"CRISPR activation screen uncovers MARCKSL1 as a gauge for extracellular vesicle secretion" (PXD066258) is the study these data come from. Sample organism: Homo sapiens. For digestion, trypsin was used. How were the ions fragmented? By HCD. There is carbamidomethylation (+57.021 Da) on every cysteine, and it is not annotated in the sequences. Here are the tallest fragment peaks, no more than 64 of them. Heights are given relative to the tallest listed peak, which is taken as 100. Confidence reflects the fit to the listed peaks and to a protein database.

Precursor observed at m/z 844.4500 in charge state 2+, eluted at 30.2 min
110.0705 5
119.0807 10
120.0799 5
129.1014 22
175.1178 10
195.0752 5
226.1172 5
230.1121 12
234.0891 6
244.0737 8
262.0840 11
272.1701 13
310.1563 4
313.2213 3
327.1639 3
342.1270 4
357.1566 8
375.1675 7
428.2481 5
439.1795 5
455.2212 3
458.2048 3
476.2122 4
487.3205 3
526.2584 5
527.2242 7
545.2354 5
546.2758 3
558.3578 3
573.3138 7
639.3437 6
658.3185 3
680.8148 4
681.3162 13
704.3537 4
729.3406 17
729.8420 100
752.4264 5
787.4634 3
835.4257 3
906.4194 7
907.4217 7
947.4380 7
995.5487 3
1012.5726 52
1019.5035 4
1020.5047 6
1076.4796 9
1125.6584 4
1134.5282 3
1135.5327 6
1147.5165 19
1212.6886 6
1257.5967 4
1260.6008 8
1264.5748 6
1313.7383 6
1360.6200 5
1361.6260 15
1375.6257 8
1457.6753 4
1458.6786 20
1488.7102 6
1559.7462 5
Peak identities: y1-H2O (129.1014), a2 (234.0891), b2-H2O (244.0737), b2 (262.0840), PQT internal (327.1639), b3-H2O (357.1566), b3 (375.1675), PQTQ internal (455.2212), b4-H2O (458.2048), b4 (476.2122), y4 (487.3205), PQTQA internal (526.2584), b5-H2O (545.2354), y5 (558.3578), PQTQAL internal (639.3437), b6-H2O (658.3185), y7 (787.4634), y9-NH3 (995.5487), y9 (1012.5726), y10 (1125.6584), y11 (1212.6886), y12 (1313.7383)
Top hit: CTLTSIPQTQALLNK
Conf.: very high, 99%
Modified residues: only the fixed ones | Chemical formula: C72H126N20O24S | Error: -7.1 ppm | Matched intensity: 30% | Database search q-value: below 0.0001 | Measured neutral mass: 1686.885 Da | Order not shown by the fragments: C1-T2, P7-Q8, T9-Q10, L12-K15